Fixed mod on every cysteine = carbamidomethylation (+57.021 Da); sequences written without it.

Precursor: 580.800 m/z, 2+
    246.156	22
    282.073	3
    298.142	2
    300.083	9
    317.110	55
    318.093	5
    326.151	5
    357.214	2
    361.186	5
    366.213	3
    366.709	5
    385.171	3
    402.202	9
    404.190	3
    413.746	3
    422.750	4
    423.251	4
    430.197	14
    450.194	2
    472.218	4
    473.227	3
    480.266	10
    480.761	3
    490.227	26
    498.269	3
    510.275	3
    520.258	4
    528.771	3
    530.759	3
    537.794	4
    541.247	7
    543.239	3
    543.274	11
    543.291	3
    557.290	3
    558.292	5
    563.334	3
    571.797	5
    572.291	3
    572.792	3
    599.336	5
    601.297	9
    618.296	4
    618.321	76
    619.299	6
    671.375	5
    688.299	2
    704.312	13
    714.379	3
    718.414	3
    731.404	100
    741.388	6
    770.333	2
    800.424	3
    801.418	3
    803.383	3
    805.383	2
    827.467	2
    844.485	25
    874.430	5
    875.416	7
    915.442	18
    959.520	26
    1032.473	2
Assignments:
- y2 +AR, 246.156
- y3 +D, 361.186
- y4 +E, 490.227
- y5 +K, 618.321
- y6 +L, 731.404
- y7 +I, 844.485
- y7++, 422.750
- y8 +D, 959.520
- y8++, 480.266
- b3 +SND, 317.110
- b4 +I, 430.197
- b5 +L, 543.274
- b6 +K, 671.375
- b7 +E, 800.424
- b8 +D, 915.442
- y4-H2O, 472.218
- y5-NH3, 601.297
- y6-NH3, 714.379
- y7-NH3, 827.467
- y7-H2O++, 413.746
- y9-NH3++, 528.771
- b3-NH3, 300.083
- a4, 402.202
- precursor-H2O++, 571.797
- precursor-NH3++, 572.291
- y7++ isotope, 423.251
- precursor-NH3++ isotope, 572.792
Shortlist:
#1 SNDILKEDAR	secure, 99%
Modifications: none
Calculated mass: 1159.5833 Da
Matched intensity: 76%
Cleavages seen: 7 of 9
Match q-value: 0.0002
Precursor neutral mass: 1159.585 Da
Order taken from the database: S1-N2, A9-R10

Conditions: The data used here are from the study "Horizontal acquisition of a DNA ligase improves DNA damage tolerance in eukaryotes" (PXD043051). This one is from Adineta vaga. Recorded for this sample: material: whole animal soluble protein extract. Enzymatic digestion was performed using trypsin. The mass spectrometer was timsTOF Pro.